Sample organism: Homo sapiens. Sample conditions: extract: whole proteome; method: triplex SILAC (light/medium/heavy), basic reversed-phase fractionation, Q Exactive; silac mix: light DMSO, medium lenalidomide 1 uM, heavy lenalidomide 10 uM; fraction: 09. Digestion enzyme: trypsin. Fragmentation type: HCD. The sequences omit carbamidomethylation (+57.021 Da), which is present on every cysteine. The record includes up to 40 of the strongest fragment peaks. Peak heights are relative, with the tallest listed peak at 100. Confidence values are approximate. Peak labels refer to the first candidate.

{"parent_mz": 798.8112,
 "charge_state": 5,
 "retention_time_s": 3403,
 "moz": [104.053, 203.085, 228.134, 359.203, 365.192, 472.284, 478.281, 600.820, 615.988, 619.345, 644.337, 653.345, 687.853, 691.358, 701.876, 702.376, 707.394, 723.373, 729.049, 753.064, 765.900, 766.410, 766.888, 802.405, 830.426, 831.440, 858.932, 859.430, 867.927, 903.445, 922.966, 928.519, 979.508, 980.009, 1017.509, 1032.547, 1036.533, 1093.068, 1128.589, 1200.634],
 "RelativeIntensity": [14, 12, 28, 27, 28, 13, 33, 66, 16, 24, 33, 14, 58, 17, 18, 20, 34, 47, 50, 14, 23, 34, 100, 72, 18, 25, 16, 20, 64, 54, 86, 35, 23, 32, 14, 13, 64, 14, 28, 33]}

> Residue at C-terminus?
R, that is, arginine.

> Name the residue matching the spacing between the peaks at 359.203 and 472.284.
Taking the difference yields 113.081, in agreement with leucine or isoleucine (L/I), residue mass 113.084.

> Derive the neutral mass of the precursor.
By the relation M = (m/z − 1.00728) × 5, M is 3989.020 Da.

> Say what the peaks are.
359.20: y_3 +PSR | 472.28: y_4 +L | 1200.63: y_13 | 600.82: y_13²⁺ | 644.34: y_14²⁺ +S | 687.85: y_15²⁺ +S | 723.37: y_16²⁺ +A | 766.89: y_17²⁺ +S | 802.41: y_18²⁺ +A | 867.93: y_19²⁺ +M | 903.45: y_20²⁺ +A | 228.13: b_2 +IN | 365.19: b_3 +H | 478.28: b_4 +L | 701.88: b_12²⁺ | 765.90: b_13²⁺ +Q | 830.43: b_14²⁺ +E | 858.93: b_15²⁺ +G | 922.97: b_16²⁺ +Q | 979.51: b_17²⁺ +I | 653.35: b_17³⁺ | 1036.53: b_18²⁺ +N | 691.36: b_18³⁺ | 1093.07: b_19²⁺ +I | 729.05: b_19³⁺ | 1128.59: b_20²⁺ +A | 859.43: b_8-NH3 | 203.09: int(AM) | 104.05: Imm-M | 702.38: b_12²⁺+i | 980.01: b_17²⁺+i

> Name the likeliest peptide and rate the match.
INHLPAETRQEIQEGQINIAMASASSPASSGGSGKLPSR - 99%

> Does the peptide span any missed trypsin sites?
Yes, 2: after R9 and K35.

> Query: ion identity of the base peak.
The ion y_17²⁺ accounts for m/z 766.888: the last 17 residues (SASSPASSGGSGKLPSR), charge 2+.